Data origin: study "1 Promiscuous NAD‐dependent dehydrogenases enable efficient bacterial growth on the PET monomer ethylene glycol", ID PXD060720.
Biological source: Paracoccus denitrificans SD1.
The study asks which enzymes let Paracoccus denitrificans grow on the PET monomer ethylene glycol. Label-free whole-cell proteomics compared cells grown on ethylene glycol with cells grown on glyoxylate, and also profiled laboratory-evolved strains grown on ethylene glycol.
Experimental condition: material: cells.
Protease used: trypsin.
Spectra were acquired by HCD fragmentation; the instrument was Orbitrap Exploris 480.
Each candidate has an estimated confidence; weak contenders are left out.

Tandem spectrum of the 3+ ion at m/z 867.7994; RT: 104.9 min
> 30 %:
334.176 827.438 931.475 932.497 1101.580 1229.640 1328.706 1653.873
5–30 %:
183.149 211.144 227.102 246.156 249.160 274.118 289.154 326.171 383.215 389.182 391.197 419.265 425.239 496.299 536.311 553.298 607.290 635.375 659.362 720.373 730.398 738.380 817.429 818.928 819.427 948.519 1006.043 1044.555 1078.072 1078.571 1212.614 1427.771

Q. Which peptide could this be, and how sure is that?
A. IGYIGSFPIPEVVQGINSAYIHAR, 0.99

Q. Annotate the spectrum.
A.
ion	m/z
internal PI-CO	183.149
internal PI	211.144
internal PE	227.102
y2+	246.156
internal PEV	326.171
b3+	334.176
y3+	383.215
internal GSFP	389.182
internal GYIG	391.197
internal PEVV	425.239
y4+	496.299
internal PIPEV	536.311
internal PEVVQ	553.298
internal PIPEVV	635.375
y5+	659.362
b7-H2O+	720.373
y6+	730.398
b7+	738.380
y7+	817.429
y15-NH3++	818.928
y15-NH3++ isotope	819.427
y15++	827.438
y8+	931.475
b9+	948.519
y18++	1006.043
y9+	1044.555
y20++	1078.072
y20++ isotope	1078.571
y10+	1101.580
y11-NH3+	1212.614
y11+	1229.640
y12+	1328.706
y13+	1427.771
y15+	1653.873